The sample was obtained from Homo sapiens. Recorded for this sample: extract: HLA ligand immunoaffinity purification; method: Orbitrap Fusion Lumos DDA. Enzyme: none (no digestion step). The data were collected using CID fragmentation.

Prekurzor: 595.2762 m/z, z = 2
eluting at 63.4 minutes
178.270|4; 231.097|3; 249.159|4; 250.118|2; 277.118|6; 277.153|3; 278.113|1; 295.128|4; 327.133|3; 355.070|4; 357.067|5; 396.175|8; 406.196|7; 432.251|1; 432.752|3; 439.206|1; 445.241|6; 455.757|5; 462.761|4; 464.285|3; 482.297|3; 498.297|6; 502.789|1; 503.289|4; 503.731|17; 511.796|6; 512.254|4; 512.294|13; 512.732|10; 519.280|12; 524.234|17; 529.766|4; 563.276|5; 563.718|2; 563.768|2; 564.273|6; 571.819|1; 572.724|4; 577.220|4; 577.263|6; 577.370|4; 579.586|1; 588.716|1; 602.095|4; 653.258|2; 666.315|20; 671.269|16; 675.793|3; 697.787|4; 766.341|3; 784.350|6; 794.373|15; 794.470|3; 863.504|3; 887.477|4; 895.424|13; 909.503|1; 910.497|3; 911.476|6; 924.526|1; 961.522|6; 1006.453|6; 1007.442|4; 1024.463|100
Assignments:
- 295.128: y2 +EF
- 396.175: y3 +T
- 524.234: y4 +Q
- 671.269: y5 +M(ox)
- 784.350: y6 +L
- 277.153: b2 +IY
- 406.196: b3 +E
- 519.280: b4 +L
- 666.315: b5 +M(ox)
- 794.373: b6 +Q
- 895.424: b7 +T
- 1024.463: b8 +E
- 277.118: y2-H2O
- 653.258: y5-H2O
- 766.341: y6-H2O
- 1006.453: b8-H2O
- 1007.442: b8-NH3
- 249.159: a2
- 563.276: parent-CH4SO 2+
- 231.097: internal-TE
Ranked matches:
  IYELM(ox)QTEF	0.99
Mods: oxidation on M5 | Molecular formula: C54H80N10O18S | Calculated mass: 1188.5373 Da | Mass error: +0.5 ppm | Explained intensity: 58% | Bond coverage: 7 of 8 | Protein match: A-kinase anchor protein 13 (AKAP13, Q12802) | Species: Homo sapiens